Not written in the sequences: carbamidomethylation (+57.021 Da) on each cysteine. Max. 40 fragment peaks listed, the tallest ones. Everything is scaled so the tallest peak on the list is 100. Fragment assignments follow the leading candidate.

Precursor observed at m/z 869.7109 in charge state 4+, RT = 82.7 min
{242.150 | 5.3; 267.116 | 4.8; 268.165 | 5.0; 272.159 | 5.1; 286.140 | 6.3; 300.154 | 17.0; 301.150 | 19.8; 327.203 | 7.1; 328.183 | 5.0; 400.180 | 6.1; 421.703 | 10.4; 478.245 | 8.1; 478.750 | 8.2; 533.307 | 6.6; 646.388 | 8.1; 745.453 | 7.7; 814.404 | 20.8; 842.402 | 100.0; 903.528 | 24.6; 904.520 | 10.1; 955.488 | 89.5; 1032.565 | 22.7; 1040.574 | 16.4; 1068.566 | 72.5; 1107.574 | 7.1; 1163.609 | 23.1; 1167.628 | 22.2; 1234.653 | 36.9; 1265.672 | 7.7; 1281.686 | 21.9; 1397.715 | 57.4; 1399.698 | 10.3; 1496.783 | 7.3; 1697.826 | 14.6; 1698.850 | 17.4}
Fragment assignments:
ion	m/z
a3	272.159
int VAD	286.140
b3	300.154
int VSN	301.150
int LVN	327.203
int NVAD	400.180
b7^2	421.703
b8^2	478.245
b8^2 13C	478.750
y4	533.307
y5	646.388
y6	745.453
a7	814.404
b7	842.402
y8	903.528
b8	955.488
y9	1032.565
a9	1040.574
b9	1068.566
y10	1163.609
b10	1167.628
y11	1234.653
b11	1281.686
y12	1397.715
y13	1496.783
y15	1697.826
Likeliest peptide: AIDREQEILVNVADIVSNVYAMESAVLRTEK
P(correct): 99%
Calculated monoisotopic mass: 3474.8028 Da
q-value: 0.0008
Organism: Bacillus subtilis

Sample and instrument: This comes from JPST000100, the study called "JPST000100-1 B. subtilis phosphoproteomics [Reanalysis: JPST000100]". Derived from Bacillus subtilis. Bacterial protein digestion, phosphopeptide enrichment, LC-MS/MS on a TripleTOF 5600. Recorded for this sample: extract: phosphopeptide enrichment. Peptides were produced with trypsin as the protease. The peptides were measured on TripleTOF 5600.